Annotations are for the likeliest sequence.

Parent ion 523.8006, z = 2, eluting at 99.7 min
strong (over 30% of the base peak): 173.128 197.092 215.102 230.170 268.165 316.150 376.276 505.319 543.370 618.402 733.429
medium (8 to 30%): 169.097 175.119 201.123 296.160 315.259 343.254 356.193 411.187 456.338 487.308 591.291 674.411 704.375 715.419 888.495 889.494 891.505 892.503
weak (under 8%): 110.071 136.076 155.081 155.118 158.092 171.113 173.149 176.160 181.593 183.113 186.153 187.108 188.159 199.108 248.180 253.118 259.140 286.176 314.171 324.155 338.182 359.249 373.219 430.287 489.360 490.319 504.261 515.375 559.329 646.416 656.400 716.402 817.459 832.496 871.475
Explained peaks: 376.276 (y1); 505.319 (y2); 618.402 (y3); 733.429 (y4); 832.496 (y5); 215.102 (b2); 314.171 (b3); 359.249 (y1-NH3); 487.308 (y2-H2O); 715.419 (y4-H2O); 716.402 (y4-NH3); 197.092 (b2-H2O); 296.160 (b3-H2O); 411.187 (b4-H2O); 187.108 (a2); 286.176 (a3); 173.128 (int. TV-CO); 183.113 (int. TV-H2O); 201.123 (int. TV); 316.150 (int. TVD); 230.170 (tag ion)
Candidate: (+42.01)-ATVDLEK(+229.16) (0.99)
Mods: acetylation on the N-terminus and a TMT 6/10/11-plex tag on K7 | Monoisotopic mass: 1045.5858 Da | Backbone bonds with an ion: 5 of 6 | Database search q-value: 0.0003

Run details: Sample from Sus scrofa domesticus. The peptides result from digestion with trypsin. Fragmentation: HCD; instrument: Orbitrap Fusion Lumos.